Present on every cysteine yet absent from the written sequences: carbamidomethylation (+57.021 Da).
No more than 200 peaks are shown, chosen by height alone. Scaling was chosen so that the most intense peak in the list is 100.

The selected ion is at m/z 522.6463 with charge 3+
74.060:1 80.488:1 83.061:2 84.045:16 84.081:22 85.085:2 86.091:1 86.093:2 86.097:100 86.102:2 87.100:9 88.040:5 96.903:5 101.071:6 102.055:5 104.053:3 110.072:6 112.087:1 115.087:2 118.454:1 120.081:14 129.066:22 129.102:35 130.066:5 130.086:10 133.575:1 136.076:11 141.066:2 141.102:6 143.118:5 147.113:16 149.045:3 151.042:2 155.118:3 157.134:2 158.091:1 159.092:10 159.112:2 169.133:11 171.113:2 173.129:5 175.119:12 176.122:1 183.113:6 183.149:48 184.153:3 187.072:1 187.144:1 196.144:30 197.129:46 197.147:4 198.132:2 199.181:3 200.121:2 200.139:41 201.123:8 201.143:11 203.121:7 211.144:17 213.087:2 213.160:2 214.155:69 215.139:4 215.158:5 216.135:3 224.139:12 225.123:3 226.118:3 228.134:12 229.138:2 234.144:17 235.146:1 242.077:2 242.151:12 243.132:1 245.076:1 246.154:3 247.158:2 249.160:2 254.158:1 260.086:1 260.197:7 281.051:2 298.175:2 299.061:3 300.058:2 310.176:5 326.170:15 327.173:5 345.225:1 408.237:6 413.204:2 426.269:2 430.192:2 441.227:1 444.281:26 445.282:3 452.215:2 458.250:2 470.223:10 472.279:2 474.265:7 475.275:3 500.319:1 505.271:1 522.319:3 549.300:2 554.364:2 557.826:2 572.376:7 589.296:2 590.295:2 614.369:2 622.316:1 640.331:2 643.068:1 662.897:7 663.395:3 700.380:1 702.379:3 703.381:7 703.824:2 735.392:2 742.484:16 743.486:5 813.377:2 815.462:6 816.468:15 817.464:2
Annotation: 147.113: y1 +K, 74.060: y1^2+, 234.144: y2 +S, 444.281: y4 +PI, 572.376: y5 +K, 742.484: y7 +GI, 500.319: y10^2+ +SGI, 557.826: y11^2+ +D, 614.369: y12^2+ +L, 662.897: y13^2+ +P, 242.151: b2 +QI, 129.102: y1-H2O, 130.086: y1-NH3, 216.135: y2-H2O, 426.269: y4-H2O, 554.364: y5-H2O, 224.139: b2-H2O, 225.123: b2-NH3, 549.300: b5-H2O, 101.071: a1, 214.155: a2, 228.134: internal GIG, 242.077: internal DSG-H2O, 260.086: internal DSG, 298.175: internal PIS, 326.170: internal PLD, 413.204: internal PLDS, 470.223: internal PLDSG, 84.045: Imm-Q-NH3, 84.081: Imm-K-NH3, 86.097: Imm-L/I, 88.040: Imm-D, 85.085: Imm-K-NH3 13C, 87.100: Imm-L/I 13C, 215.158: a2 13C, 229.138: internal GIG 13C, 235.146: y2 13C, 327.173: internal PLD 13C, 445.282: y4 13C, 663.395: y13^2+ 13C, 743.486: y7 13C
Proposed peptide: QIPLDSGIGIKPISK (firm)
PTMs: none
Elemental formula: C71H124N18O21
Calculated monoisotopic mass: 1564.9188 Da
Mass error: -1.1 ppm
Bonds covered: 9 of 14

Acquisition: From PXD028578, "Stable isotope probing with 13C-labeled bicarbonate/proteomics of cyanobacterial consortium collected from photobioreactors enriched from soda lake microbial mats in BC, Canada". Stable isotope probing with 13C-bicarbonate combined with metaproteomics was used to follow carbon transfer from the cyanobacterium Candidatus Phormidium alkaliphilum to heterotrophic members of an alkaliphilic soda-lake consortium. Cultures from a stirred photobioreactor received 2% 13C bicarbonate under a 16:8 h light:dark cycle. Samples were taken initially and at the end of each day and night over two days. Proteins were proteolysed with trypsin. Run on Q Exactive, fragmented with HCD.